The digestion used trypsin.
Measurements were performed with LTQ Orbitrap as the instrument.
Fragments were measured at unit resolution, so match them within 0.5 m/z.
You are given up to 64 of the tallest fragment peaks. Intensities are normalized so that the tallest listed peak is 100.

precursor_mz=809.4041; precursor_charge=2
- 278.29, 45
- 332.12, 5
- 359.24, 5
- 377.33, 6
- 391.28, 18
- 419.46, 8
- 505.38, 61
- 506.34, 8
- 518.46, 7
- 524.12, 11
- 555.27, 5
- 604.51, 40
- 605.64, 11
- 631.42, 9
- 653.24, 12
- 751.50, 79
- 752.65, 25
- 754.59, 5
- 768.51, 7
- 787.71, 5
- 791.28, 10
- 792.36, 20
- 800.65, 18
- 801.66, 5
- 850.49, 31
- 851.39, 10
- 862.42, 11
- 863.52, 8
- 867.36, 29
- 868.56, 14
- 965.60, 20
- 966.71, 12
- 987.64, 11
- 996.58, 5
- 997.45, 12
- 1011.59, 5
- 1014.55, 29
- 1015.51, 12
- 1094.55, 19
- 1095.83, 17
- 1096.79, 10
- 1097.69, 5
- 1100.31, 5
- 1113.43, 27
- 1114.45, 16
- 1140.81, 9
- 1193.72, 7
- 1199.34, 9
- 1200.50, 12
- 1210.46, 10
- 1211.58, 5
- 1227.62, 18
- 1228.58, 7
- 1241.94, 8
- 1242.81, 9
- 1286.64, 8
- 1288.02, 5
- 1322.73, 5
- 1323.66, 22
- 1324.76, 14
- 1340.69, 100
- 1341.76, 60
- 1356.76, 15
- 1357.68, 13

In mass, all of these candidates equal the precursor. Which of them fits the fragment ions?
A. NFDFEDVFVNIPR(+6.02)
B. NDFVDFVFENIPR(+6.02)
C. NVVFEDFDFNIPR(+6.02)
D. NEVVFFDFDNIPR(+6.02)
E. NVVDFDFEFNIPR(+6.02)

It's A: NFDFEDVFVNIPR(+6.02). The number of matched b and y ions is 19 for A, 9 for B, 10 for C, 8 for D and 9 for E.

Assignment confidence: 99%
Explained peaks: b11 (1340.69), y6 (751.50), y4 (505.38), b11 isotope (1341.76), y2 (278.29), y5 (604.51), y7 (850.49), b7 (867.36), b8 (1014.55), b9 (1113.43), y6 isotope (752.65), b11-NH3 (1323.66), y8 (965.60), y9 (1094.55), b10 (1227.62), p-H2O++ (800.65), y3 (391.28), b9 isotope (1114.45), y11 (1356.76), b7 isotope (868.56), b11-NH3 isotope (1324.76), y11 isotope (1357.68), b5 (653.24), b8-NH3 (997.45), b8 isotope (1015.51), y8 isotope (966.71), y5 isotope (605.64), b4 (524.12), b10-NH3 (1210.46), y7 isotope (851.39), b10 isotope (1228.58), b6 (768.51), b3 (377.33), b10-NH3 isotope (1211.58), b11-H2O (1322.73), b8-H2O (996.58), b3-H2O (359.24)